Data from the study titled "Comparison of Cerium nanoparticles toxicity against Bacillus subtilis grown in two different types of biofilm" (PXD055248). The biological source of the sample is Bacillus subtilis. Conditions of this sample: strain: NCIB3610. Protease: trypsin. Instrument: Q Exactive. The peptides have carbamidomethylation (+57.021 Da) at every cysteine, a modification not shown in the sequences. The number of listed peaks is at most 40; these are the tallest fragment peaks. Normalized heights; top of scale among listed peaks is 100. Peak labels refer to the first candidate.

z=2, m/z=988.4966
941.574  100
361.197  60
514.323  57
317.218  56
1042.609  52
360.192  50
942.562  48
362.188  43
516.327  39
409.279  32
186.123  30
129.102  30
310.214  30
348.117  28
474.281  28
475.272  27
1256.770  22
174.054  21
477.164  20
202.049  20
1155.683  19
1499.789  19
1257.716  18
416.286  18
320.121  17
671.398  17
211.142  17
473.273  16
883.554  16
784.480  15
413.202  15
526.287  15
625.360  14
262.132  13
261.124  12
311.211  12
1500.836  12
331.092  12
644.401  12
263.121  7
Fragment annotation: 317.218 -> y3; 320.121 -> a2; 348.117 -> b2; 413.202 -> int(PSLD); 416.286 -> y4; 477.164 -> b3; 526.287 -> int(PSLDL); 644.401 -> y6; 941.574 -> y9; 1042.609 -> y10; 1155.683 -> y11; 1256.770 -> y12
Best candidate: W[+31.9898]EEGGETLTPSLDLVGKI (0.90)
PTMs: dioxidation on W1
Formula: C87H138N20O32
Calculated mass: 1974.9786 Da
Precursor mass error: +0.0 ppm
Bond coverage: 9 of 17
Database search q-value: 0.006
Protein: Alkyl hydroperoxide reductase C (ahpC, P80239)
Protein's organism: Bacillus subtilis
Observed mass: 1974.979 Da
Residues whose order the peaks leave open: W1-E2, G4-E6, P10-L12, D13-L14, G16-I18